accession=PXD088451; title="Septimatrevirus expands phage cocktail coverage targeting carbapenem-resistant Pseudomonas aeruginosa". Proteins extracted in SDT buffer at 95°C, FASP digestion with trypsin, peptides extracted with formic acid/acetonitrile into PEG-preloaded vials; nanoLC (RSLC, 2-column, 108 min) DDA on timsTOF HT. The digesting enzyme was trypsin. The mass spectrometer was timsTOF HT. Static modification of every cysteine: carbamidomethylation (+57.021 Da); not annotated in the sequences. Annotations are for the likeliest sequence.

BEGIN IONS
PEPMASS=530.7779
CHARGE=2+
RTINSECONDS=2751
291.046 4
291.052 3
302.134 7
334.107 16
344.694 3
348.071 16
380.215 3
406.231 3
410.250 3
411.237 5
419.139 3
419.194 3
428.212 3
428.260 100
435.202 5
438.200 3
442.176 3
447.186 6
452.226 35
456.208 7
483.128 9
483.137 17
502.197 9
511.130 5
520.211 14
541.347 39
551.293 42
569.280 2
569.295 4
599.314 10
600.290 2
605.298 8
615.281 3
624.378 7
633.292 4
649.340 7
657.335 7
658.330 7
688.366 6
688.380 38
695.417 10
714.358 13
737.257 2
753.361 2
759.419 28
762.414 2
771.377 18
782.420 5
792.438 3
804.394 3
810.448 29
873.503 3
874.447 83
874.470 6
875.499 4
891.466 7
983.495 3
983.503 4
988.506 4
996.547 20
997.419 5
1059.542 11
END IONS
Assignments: y4 = 428.260, y5 +I = 541.347, y6 +M[Oxidation] = 688.380, y6^2 = 344.694, y7 +A = 759.419, y7^2 = 380.215, y8 +D = 874.447, b3 +SVD = 302.134, b5 +AM[Oxidation] = 520.211, b6 +I = 633.292, y4-H2O = 410.250, y4-NH3 = 411.237, y7-CH4SO = 695.417, y8-CH4SO = 810.448, b5-CH4SO = 456.208, b5-H2O = 502.197, b6-CH4SO = 569.295, b6-H2O = 615.281, a6 = 605.298, int. DAM[Oxidation] = 334.107
Best match: SVDAM[Oxidation]IPVGR [near certain, 99%]
Modified residues: oxidation on M5; Elemental formula: C44H77N13O15S; Error: +2.8 ppm; Intensity explained: 56%; Cleavages seen: 5 of 9; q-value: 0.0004